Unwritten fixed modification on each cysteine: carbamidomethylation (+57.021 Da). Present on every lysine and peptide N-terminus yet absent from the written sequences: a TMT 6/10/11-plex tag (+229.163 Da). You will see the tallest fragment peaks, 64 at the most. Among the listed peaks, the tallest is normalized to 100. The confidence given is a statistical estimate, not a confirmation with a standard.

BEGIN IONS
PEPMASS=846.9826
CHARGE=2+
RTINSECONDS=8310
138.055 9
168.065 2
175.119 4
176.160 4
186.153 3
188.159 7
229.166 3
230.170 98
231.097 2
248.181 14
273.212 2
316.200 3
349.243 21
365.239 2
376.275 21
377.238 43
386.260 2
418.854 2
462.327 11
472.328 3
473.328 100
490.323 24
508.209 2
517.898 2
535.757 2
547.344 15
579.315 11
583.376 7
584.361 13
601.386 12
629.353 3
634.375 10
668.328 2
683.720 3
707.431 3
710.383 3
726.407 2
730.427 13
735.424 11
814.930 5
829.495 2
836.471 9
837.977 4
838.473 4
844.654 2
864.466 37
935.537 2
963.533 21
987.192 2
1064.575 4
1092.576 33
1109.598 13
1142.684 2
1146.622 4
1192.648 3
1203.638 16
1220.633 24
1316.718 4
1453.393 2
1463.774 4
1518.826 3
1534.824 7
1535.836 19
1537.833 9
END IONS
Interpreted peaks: intact tag at 230.170, internal-TE at 231.097, a(1) at 349.243, y(1) at 376.275, b(1) at 377.238, a(2) at 462.327, y(2) at 473.328, b(2) at 490.323, b(3) at 547.344, y(3)-18 at 583.376, y(3)-17 at 584.361, y(3) at 601.386, b(4) at 634.375, a(5) at 707.431, y(4) at 730.427, b(5) at 735.424, y(5) at 829.495, a(6) at 836.471, p-18(2+) at 837.977, p-17(2+) at 838.473, b(6) at 864.466, a(7) at 935.537, b(7) at 963.533, a(8) at 1064.575, b(8) at 1092.576, y(8) at 1146.622, a(9) at 1192.648, y(9) at 1203.638, b(9) at 1220.633, y(10) at 1316.718
Plausible peptides:
- FLGSTEVEQPK | near certain, 99%
Modifications: only the fixed ones; Mass error: +0.4 ppm; Matched intensity: 78%; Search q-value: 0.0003; Stretches of unproven order: none

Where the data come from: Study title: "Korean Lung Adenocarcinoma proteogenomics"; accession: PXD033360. organism=Homo sapiens. Sample conditions: material: lung tissue; clinical group: never-smoker lung adenocarcinoma without EGFR or ALK alteration; extract: tryptic peptides, high-pH reversed-phase fraction, global proteome; fraction: 23. Protein cleavage by trypsin. Instrument: Q Exactive, HCD.